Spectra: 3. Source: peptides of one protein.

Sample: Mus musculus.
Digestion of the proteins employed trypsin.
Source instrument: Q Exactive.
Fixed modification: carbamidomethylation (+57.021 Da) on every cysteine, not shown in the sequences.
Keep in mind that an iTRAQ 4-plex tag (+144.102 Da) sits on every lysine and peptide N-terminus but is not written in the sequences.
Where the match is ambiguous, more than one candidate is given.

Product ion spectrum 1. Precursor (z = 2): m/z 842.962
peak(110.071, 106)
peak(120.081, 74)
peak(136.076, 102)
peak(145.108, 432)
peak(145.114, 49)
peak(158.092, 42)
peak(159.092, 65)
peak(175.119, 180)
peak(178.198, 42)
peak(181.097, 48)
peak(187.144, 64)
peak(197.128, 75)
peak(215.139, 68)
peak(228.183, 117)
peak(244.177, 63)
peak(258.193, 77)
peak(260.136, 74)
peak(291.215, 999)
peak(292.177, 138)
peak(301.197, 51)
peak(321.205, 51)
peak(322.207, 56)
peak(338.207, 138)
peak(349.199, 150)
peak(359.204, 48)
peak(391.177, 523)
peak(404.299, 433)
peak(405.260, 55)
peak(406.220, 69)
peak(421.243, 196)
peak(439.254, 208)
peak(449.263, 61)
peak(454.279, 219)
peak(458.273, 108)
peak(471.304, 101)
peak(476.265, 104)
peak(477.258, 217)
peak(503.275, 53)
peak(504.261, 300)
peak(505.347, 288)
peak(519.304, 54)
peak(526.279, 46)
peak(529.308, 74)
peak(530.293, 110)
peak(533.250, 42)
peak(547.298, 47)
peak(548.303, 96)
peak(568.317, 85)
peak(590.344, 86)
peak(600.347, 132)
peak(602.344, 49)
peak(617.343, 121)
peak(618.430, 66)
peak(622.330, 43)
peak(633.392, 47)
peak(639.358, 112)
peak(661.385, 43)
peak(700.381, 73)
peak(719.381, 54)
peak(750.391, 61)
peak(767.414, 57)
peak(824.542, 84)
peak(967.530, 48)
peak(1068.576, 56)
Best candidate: MDLLTTVQANYK, probability 0.99
Labelled peaks:
- 136.076: Imm-Y
- 145.108: intact tag
- 291.215: y1
- 391.177: b2
- 454.279: y2
- 476.265: a3
- 504.261: b3
- 526.279: y8-NH3²⁺
- 568.317: y3
- 617.343: b4
- 622.330: y4-NH3
- 639.358: y4
- 700.381: b5-H2O
- 750.391: y5-NH3
- 767.414: y5
- 967.530: y7
- 1068.576: y8

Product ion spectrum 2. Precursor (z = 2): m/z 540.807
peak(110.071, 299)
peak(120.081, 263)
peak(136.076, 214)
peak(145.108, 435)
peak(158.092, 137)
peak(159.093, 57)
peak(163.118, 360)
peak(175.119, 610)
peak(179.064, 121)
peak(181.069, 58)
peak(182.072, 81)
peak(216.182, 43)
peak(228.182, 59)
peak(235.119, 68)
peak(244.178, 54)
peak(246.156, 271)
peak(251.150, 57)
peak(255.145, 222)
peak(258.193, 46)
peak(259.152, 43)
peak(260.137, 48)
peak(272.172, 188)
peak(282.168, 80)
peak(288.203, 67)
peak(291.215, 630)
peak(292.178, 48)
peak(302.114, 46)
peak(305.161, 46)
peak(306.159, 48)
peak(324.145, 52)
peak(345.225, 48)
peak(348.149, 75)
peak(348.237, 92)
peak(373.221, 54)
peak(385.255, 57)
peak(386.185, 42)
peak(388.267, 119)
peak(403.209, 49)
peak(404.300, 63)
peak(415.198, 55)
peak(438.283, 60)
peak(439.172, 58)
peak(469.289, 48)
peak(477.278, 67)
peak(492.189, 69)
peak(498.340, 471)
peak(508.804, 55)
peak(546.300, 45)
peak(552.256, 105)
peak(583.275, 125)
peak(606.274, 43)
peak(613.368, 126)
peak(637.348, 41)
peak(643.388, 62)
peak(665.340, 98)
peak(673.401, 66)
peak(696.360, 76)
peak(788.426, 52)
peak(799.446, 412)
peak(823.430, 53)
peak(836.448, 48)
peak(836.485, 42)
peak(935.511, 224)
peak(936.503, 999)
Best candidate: HWDIIPR, probability 0.99
Labelled peaks:
- 110.071: Imm-H
- 145.108: intact tag
- 158.092: y1-NH3
- 159.093: Imm-W
- 175.119: y1
- 255.145: y2-NH3
- 272.172: y2
- 282.168: b1
- 385.255: y3
- 415.198: internal WDI
- 498.340: y4
- 583.275: b3
- 613.368: y5
- 696.360: b4
- 799.446: y6

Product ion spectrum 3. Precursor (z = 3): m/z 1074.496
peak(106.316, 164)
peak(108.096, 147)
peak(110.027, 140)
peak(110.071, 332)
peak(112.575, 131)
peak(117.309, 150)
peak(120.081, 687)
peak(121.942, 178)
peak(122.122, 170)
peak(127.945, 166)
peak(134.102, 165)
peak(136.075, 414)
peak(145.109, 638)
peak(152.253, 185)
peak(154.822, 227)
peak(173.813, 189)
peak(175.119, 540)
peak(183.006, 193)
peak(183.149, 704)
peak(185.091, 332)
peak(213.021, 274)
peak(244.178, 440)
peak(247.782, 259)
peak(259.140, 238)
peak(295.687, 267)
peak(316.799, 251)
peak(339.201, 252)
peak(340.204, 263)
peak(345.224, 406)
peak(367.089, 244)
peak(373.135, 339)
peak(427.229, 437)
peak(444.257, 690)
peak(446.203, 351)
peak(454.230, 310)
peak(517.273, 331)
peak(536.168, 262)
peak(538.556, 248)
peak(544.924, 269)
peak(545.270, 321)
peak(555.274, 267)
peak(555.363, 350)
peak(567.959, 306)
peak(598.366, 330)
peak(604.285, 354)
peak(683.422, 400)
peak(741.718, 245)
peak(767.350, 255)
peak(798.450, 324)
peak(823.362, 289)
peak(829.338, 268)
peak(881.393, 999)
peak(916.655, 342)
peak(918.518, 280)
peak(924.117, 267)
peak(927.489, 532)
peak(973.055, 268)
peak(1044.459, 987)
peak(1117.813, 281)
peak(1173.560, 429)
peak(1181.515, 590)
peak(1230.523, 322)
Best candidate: VTPIQDEMDFLTTYNQHYNYCPATR, probability 0.99
Labelled peaks:
- 110.071: Imm-H
- 120.081: Imm-F
- 136.075: Imm-Y
- 145.109: intact tag
- 175.119: y1
- 244.178: b1
- 259.140: y2-NH3
- 339.201: internal PIQ
- 345.224: b2
- 373.135: internal QDE
- 427.229: y4-NH3
- 444.257: y4
- 454.230: internal PIQD
- 555.363: b4
- 604.285: y5
- 683.422: b5
- 767.350: y6
- 798.450: b6
- 881.393: y7
- 927.489: b7
- 1044.459: y8
- 1173.560: b9
- 1181.515: y9

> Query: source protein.
Predicted gene 15229 (Gm15229, A0ABJ3HNY8).

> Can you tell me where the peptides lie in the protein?
VTPIQDEMDFLTTYNQHYNYCPATR (95-119), MDLLTTVQANYK (304-315), HWDIIPR (349-355).

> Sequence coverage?
They cover 9% of the protein, 44 of its 465 residues.